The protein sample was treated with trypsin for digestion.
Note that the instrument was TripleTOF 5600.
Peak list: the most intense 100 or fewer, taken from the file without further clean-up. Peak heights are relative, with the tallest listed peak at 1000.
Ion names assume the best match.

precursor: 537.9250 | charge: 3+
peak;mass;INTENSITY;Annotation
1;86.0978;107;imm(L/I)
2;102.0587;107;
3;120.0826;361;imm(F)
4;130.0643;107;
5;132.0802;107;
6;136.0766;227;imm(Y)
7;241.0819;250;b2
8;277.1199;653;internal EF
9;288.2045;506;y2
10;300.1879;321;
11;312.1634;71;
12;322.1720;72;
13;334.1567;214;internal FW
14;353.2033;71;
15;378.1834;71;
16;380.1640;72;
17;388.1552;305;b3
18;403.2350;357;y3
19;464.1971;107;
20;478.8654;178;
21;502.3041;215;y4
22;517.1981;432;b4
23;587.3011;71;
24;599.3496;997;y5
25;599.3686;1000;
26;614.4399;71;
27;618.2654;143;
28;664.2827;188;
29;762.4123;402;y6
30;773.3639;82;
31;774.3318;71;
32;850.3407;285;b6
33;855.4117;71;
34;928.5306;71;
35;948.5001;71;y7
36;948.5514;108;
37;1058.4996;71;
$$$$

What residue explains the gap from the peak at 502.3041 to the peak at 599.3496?
The distance between the peaks is 97.0455, which fits the residue mass of proline (P), 97.0528.

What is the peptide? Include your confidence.
- (pyro)-QEFEFWYPVDLR (0.99)